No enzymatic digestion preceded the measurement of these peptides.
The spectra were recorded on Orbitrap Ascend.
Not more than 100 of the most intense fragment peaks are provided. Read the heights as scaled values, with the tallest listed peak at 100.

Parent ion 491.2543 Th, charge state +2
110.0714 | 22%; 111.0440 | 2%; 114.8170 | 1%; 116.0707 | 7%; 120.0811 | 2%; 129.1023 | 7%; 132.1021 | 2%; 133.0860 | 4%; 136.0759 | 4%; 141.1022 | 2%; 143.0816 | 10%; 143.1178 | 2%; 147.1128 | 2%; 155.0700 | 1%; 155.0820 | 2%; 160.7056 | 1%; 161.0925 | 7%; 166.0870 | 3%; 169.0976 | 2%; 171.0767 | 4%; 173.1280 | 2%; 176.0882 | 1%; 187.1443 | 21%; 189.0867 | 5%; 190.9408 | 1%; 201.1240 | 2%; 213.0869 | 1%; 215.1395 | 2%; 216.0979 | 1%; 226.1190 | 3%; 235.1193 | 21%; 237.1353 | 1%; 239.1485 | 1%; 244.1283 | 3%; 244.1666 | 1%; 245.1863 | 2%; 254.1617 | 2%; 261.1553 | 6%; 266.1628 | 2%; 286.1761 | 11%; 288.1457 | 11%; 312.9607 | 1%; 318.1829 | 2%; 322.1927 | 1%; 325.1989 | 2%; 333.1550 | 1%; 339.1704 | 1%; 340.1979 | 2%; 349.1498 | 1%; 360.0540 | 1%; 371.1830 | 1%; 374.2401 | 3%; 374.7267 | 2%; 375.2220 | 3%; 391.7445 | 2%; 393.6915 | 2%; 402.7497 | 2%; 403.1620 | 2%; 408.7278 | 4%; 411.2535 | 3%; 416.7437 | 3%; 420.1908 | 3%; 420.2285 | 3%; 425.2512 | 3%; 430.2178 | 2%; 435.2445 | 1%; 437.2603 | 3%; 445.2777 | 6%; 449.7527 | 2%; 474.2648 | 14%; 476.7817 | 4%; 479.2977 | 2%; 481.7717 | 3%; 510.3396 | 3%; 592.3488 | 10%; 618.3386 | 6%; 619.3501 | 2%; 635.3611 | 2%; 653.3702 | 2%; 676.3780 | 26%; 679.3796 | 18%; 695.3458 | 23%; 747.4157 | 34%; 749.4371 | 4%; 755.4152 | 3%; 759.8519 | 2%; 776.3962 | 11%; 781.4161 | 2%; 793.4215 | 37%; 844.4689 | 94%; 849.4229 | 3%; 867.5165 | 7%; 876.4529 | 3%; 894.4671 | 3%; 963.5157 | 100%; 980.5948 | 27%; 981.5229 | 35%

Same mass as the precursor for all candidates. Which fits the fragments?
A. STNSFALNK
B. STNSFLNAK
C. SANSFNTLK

(A)
Ion types: b and y; matched: 10 for A, 8 for B and 2 for C.

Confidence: 99%
Interpreted peaks: 120.0811 = immonium F, 129.1023 = y1-H2O, 147.1128 = y1, 161.0925 = a2, 171.0767 = b2-H2O, 189.0867 = b2, 244.1283 = y2-NH3, 261.1553 = y2, 340.1979 = y6^2, 374.2401 = y3, 445.2777 = y4, 592.3488 = y5, 679.3796 = y6, 776.3962 = y7-NH3, 793.4215 = y7, 876.4529 = y8-H2O, 894.4671 = y8